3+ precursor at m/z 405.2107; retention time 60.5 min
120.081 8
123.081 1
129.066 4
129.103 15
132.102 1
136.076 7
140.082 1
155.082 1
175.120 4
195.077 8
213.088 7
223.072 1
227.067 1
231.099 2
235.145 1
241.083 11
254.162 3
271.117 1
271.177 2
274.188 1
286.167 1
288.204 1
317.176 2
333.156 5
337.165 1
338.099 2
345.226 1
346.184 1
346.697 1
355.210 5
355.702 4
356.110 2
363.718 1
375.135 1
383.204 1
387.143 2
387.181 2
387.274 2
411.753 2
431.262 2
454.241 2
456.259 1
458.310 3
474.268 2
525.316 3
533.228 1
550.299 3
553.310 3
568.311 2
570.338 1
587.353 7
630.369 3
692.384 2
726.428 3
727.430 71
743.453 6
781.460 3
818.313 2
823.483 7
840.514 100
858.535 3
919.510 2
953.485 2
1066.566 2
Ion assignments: 132.10 y1, 288.20 y2, 387.27 y3, 458.31 y4, 587.35 y5, 743.45 y6, 840.51 y7, 271.18 y2-NH3, 726.43 y6-NH3, 363.72 y6-NH3++, 823.48 y7-NH3, 411.75 y7-H2O++, 1066.57 y9-H2O, 241.08 b2-H2O, 356.11 b3-H2O, 231.10 a2, 213.09 internal DP, 254.16 internal PR, 383.20 internal PRE, 454.24 internal PREA, 456.26 internal REAV, 553.31 internal PREAV
Best hit: EEDPREAVRL
Assignment confidence: confident, 99%
Other possibilities: none in contention
Theoretical neutral mass: 1212.6099 Da; Intensity explained: 48%; Protein match: tRNA endonuclease ANKZF1 (ANKZF1, Q9H8Y5); Location: 350-359; Protein's organism: Homo sapiens; Measured neutral mass: 1212.610 Da; Order not fixed by the main ion series: E1-D3

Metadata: Sample species: Homo sapiens. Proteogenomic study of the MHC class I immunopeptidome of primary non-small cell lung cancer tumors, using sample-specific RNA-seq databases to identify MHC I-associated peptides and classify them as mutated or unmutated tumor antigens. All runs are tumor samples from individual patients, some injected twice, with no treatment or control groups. Sample conditions: material: lung tumor tissue; clinical group: non-small cell lung carcinoma; extract: MHC class I immunoprecipitation (W6/32), eluted peptides. No protease digestion was performed before the peptides were measured. Instrument of acquisition: orbitrap.